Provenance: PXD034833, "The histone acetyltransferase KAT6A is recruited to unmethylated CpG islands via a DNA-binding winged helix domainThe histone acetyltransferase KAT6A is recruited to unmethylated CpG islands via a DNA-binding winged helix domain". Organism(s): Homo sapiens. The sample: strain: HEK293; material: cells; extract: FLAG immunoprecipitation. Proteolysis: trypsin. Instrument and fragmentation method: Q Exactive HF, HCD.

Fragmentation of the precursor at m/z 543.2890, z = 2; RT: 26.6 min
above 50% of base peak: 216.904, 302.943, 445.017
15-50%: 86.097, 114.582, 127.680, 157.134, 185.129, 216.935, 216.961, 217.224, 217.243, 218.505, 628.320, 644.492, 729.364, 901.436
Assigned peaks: 86.10 imm. L/I | 157.13 a2 | 185.13 b2 | 628.32 y6 | 729.36 y7 | 901.44 y9
Candidate: IAATTGNGQPR, probability 90%
Modifications: none
Formula: C44H76N16O16
Monoisotopic mass: 1084.5625 Da
Bond coverage: 3 of 10
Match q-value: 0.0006
From protein: Isoform 1A of Mitogen-activated protein kinase kinase kinase 7 (MAP3K7, O43318-2)
Protein positions: 399-409
Organism: Homo sapiens
Precursor neutral mass: 1084.563 Da
Order not fixed by the main ion series: I1-A2, A3-T4, G6-R11